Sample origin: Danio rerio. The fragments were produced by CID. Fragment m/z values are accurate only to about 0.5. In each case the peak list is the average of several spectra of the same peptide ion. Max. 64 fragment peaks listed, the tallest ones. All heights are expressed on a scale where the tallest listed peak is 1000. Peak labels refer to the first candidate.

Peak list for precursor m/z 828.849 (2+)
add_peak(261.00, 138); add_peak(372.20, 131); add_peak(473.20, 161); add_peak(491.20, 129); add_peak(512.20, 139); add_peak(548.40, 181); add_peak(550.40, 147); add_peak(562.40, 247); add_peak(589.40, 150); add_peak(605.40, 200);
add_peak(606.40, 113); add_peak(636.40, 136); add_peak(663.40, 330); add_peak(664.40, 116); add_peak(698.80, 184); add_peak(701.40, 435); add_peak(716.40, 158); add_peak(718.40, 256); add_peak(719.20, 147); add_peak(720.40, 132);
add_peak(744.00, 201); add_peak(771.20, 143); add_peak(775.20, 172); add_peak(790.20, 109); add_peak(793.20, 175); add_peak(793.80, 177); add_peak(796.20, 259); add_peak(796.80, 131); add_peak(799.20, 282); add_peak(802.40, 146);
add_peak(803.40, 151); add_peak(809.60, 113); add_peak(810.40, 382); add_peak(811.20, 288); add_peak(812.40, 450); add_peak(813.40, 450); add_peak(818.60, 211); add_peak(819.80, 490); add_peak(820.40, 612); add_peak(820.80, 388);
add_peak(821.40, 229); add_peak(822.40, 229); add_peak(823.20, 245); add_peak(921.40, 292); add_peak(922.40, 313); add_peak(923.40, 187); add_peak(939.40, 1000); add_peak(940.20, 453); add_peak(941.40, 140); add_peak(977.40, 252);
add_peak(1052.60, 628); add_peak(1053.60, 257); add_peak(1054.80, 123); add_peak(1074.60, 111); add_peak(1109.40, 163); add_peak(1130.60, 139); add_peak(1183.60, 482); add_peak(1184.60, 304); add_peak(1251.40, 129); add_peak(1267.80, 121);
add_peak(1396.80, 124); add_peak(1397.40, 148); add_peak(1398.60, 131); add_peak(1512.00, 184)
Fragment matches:
y4: 491.20
y5 +G: 548.40
y6 +D: 663.40
y7 +M(ox): 810.40
y8 +E: 939.40
y9 +I: 1052.60
y10 +M: 1183.60
b5: 605.40
b6 +I: 718.40
b9 +EM(ox)D: 1109.40
y8-H2O: 921.40
y8-NH3: 922.40
b6-NH3: 701.40
b8-NH3: 977.40
parent-H2O++: 819.80
y6 M+1: 664.40
y8-NH3 M+1: 923.40
y9 M+1: 1053.60
y10 M+1: 1184.60
Best hit: LDNMMIEM(ox)DGTENK 0.99
Modified residues: oxidation on M8
Explained intensity: 42%
Backbone bonds with an ion: 7 of 13